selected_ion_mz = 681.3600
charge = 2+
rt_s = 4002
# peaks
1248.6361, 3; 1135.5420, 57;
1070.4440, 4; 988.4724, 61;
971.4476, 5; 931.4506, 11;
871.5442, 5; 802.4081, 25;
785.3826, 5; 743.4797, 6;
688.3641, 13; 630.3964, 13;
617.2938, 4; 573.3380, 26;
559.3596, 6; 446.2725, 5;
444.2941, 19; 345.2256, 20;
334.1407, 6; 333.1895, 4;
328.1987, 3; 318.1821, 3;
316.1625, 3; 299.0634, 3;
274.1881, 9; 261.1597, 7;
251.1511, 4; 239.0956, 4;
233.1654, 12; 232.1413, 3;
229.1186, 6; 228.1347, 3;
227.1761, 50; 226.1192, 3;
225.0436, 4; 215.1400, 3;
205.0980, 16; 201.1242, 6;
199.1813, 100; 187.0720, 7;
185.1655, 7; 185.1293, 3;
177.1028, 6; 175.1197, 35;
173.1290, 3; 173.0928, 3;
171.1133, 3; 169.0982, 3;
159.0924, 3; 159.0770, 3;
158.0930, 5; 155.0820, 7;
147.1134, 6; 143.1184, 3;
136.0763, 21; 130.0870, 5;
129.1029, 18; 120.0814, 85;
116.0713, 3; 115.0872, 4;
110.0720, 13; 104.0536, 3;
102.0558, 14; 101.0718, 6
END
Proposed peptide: LLFGENDEVAVR (99%)
Modified residues: none | Molecular formula: C60H96N16O20 | Mass error: +5.0 ppm | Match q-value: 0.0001 | From protein: Exported protein (KsCSTR_07840, Q1PZG0) | Protein positions: 203-214 | Taxon: Kuenenia stuttgartiensis | Measured neutral mass: 1360.705 Da | Order not shown by the fragments: none
Fragment annotation:
| m/z | ion |
|---|---|
| 175.1197 | y(1) |
| 274.1881 | y(2) |
| 345.2256 | y(3) |
| 444.2941 | y(4) |
| 573.3380 | y(5) |
| 688.3641 | y(6) |
| 802.4081 | y(7) |
| 931.4506 | y(8) |
| 988.4724 | y(9) |
| 1135.5420 | y(10) |
| 1248.6361 | y(11) |
| 227.1761 | b(2) |
| 158.0930 | y(1)-NH3 |
| 328.1987 | y(3)-NH3 |
| 785.3826 | y(7)-NH3 |
| 971.4476 | y(9)-NH3 |
| 199.1813 | a(2) |
| 143.1184 | VA-CO internal |
| 159.0770 | GE-CO internal |
| 171.1133 | VA internal |
| 177.1028 | FG-CO internal |
| 187.0720 | GE internal |
| 201.1242 | EV-CO internal |
| 205.0980 | FG internal |
| 229.1186 | EV internal |
| 233.1654 | LF-CO internal |
| 261.1597 | LF internal |
| 318.1821 | LFG internal |
| 334.1407 | FGE internal |
| 102.0558 | Imm-E |
| 120.0814 | Imm-F |

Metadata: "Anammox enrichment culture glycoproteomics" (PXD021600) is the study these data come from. The study covers Candidatus Kuenenia stuttgartensis and Candidatus Brocadia sapporoensis. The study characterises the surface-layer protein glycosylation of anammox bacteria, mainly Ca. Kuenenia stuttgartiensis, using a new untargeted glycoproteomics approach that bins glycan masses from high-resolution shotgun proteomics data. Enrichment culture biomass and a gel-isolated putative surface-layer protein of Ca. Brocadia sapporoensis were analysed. Protein digestion was performed with trypsin. The instrument was Q Exactive, and the fragmentation method was HCD.